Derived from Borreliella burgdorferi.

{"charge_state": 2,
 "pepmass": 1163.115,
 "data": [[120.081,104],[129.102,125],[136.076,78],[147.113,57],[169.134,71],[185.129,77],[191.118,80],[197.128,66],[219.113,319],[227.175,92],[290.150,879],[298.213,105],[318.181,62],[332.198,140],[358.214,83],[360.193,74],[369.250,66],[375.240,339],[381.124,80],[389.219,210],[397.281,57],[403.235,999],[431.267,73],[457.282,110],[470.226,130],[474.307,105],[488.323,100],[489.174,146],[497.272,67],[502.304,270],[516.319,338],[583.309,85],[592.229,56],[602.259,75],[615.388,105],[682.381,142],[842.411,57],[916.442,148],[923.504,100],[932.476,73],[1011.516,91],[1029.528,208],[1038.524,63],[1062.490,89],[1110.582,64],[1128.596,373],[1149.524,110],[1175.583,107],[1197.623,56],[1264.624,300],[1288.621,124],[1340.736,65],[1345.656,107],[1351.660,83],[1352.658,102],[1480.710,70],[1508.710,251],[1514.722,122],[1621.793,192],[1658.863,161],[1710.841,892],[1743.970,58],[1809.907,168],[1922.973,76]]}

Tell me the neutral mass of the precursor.
A neutral mass of 2324.215 Da follows from (m/z − 1.00728) × 2.

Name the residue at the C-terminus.
Residue: alanine (A).

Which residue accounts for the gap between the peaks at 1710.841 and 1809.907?
Difference 99.066, in line with valine (V) (residue mass 99.068).

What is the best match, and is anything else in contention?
{"AFAIIVPVYSPEDKLVC(cam)GYLA": 0.99}

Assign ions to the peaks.
403.235 is b4, 1710.841 is y15, 290.150 is b3, 375.240 is a4, 516.319 is b5, 219.113 is b2, 1264.624 is y11, 1809.907 is y16, 682.381 is internal-PEDKLV, 332.198 is internal-FAI, 470.226 is internal-PEDK, 1514.722 is y13, 615.388 is b6, 298.213 is internal-AII, 120.081 is imm. F, 1352.658 is y12 M+1, 488.323 is a5, 923.504 is y8, 227.175 is internal-II, 583.309 is internal-PEDKL, 1351.660 is y12, 191.118 is a2, 381.124 is internal-C(cam)GY, 136.076 is imm. Y, 185.129 is y2-H2O, 360.193 is internal-PVY, 169.134 is internal-VP-CO, 197.128 is internal-VP, 1038.524 is y9, 397.281 is internal-AIIV